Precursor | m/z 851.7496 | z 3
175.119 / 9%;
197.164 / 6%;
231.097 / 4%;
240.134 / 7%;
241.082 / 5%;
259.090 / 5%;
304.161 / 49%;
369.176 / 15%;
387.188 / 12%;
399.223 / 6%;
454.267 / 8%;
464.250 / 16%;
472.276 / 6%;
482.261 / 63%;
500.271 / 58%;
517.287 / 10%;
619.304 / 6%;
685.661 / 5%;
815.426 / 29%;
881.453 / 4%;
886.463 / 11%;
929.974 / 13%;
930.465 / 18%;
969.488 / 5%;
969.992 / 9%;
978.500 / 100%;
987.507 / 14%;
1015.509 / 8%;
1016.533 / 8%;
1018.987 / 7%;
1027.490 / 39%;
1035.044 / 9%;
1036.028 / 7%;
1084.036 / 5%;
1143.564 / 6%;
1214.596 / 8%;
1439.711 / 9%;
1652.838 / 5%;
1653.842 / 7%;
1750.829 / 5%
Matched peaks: 175.119 is y(1), 231.097 is a(2), 241.082 is b(2)-H2O, 259.090 is b(2), 304.161 is y(2), 369.176 is b(3)-H2O, 387.188 is b(3), 472.276 is a(4), 482.261 is b(4)-H2O, 500.271 is b(4), 619.304 is y(5), 815.426 is y(7), 881.453 is y(16)-H3PO4 2+, 886.463 is y(8), 929.974 is y(17)-H3PO4 2+, 978.500 is y(18)-H3PO4 2+, 1015.509 is y(9), 1027.490 is y(18) 2+, 1035.044 is y(19)-H3PO4 2+, 1084.036 is y(19) 2+, 1143.564 is y(10), 1214.596 is y(11), 1439.711 is y(13)
Sequence: EEKLPPPRS[Phospho]PQAQEAPVSIDER, probability 99%
PTMs: phosphorylation on S9 | Molecular formula: C106H174N31O40P | Calculated monoisotopic mass: 2552.2272 Da | Error: -0.1 ppm | Explained intensity: 77% | Observed mass: 2552.227 Da | Residues whose order the peaks leave open: P5-S9, P10-Q11, P16-V17, S18-D20

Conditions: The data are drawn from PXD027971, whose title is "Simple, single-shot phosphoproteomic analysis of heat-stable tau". Species listed for the study: Macaca mulatta and Rattus norvegicus. Conditions of this sample: material: dorsolateral prefrontal cortex; time: 28.6 years of age; age group: aged; extract: heat-stable fraction, TiO2 phosphopeptide enrichment. For digestion, trypsin was used. Spectra from Q Exactive.